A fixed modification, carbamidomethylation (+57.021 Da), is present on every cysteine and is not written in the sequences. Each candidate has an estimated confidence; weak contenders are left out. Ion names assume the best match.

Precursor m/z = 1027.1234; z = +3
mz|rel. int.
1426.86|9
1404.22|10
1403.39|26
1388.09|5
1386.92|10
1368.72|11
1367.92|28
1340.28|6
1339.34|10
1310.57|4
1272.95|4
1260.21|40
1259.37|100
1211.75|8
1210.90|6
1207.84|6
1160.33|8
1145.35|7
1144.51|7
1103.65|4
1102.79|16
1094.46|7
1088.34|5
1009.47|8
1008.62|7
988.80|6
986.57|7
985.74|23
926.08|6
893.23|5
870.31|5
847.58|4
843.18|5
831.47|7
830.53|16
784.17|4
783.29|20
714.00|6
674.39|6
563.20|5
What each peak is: 830.53 = y7, 985.74 = y17^2+, 1102.79 = y19^2+, 1160.33 = y20^2+, 1210.90 = y21^2+, 1259.37 = y22^2+, 1339.34 = y23^2+, 893.23 = y23^3+, 1367.92 = y24^2+, 1403.39 = y25^2+, 563.20 = b5, 831.47 = y7 M+1
Peptide call: NCAGCPTDYAPVCATGWRPDPVTFPNR 90%
PTMs: only the fixed ones
Monoisotopic mass: 3078.3535 Da
Precursor mass error: -1.7 ppm
Matched intensity: 52%
Bond coverage: 9 of 26
Organism: Chlamydomonas reinhardtii
Observed mass: 3078.348 Da

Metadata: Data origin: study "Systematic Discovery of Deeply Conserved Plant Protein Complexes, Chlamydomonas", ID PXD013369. Taxon: Chlamydomonas reinhardtii. Sample conditions: run type: fraction series; strain: UTEX 2337 (cell wall-less); material: whole cells; extract: nuclear extract (CelLytic PN kit); method: size exclusion fractionation (BioSep-SEC-s4000), Orbitrap Fusion; fraction: 27. The protein sample was treated with trypsin for digestion. Expect fragment mass errors of up to 0.5 m/z.